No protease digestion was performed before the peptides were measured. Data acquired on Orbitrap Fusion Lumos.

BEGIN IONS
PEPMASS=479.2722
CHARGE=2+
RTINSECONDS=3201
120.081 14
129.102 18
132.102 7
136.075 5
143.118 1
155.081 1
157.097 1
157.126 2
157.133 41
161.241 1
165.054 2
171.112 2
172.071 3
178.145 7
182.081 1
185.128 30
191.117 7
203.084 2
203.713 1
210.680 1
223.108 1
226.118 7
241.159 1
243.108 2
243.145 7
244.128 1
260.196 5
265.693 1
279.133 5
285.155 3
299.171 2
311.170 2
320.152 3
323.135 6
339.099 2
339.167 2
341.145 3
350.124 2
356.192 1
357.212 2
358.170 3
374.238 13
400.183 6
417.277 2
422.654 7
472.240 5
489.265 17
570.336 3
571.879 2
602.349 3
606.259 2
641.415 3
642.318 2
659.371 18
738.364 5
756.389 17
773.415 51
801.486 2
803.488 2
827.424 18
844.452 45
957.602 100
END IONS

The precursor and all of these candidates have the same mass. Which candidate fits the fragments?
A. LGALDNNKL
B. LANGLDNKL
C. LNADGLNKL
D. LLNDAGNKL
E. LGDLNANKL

B = LANGLDNKL.

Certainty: 0.99
Matched peaks: 132.102 -> y1 | 143.118 -> int(GL-CO) | 157.133 -> a2 | 171.112 -> int(GL) | 172.071 -> int(NG) | 185.128 -> b2 | 243.108 -> int(ANG) | 243.145 -> int(NK) | 260.196 -> y2 | 285.155 -> int(NGL) | 299.171 -> b3 | 339.167 -> b4-NH3 | 356.192 -> b4 | 357.212 -> y3-NH3 | 358.170 -> int(DNK) | 374.238 -> y3 | 400.183 -> int(NGLD) | 472.240 -> y4-NH3 | 489.265 -> y4 | 602.349 -> y5 | 659.371 -> y6 | 756.389 -> y7-NH3 | 773.415 -> y7 | 827.424 -> y8-NH3 | 844.452 -> y8